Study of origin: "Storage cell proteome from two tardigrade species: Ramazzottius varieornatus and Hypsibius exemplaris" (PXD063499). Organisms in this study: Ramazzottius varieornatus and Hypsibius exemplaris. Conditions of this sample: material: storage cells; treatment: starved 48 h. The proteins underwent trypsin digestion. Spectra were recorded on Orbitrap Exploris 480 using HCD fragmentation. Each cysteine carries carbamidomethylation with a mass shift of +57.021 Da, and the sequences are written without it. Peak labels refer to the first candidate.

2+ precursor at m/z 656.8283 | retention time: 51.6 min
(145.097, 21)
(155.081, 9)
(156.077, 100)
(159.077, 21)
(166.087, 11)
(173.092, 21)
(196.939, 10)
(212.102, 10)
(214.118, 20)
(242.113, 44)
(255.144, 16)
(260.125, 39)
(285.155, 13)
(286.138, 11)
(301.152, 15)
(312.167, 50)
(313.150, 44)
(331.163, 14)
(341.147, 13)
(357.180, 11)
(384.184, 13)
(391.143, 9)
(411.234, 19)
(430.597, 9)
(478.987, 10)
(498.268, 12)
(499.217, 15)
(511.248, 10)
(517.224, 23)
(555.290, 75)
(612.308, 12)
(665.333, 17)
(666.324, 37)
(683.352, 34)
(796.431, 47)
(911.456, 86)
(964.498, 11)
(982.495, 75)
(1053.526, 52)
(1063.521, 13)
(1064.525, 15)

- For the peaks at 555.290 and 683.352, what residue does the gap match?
  They sit 128.062 apart, and that matches glutamine (Q) (residue mass 128.059).

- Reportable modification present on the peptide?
  Modifications to report: none.

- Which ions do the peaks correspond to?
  {"156.077": "y1 +H", "255.144": "y2 +V", "312.167": "y3 +G", "411.234": "y4 +V", "498.268": "y5 +S", "555.290": "y6 +G", "683.352": "y7 +Q", "796.431": "y8 +L", "911.456": "y9 +D", "982.495": "y10 +A", "1053.526": "y11 +A", "159.077": "b2 +TG", "260.125": "b3 +T", "331.163": "b4 +A", "517.224": "b6 +AD", "665.333": "y7-H2O", "666.324": "y7-NH3", "964.498": "y10-H2O", "242.113": "b3-H2O", "313.150": "b4-H2O", "384.184": "b5-H2O", "499.217": "b6-H2O", "612.308": "b7-H2O", "145.097": "internal TA-CO", "155.081": "internal TA-H2O", "173.092": "internal TA", "301.152": "internal GTAA", "357.180": "internal DLQ"}

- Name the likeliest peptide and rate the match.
  TGTAADLQGSVGVH
P(correct): 0.99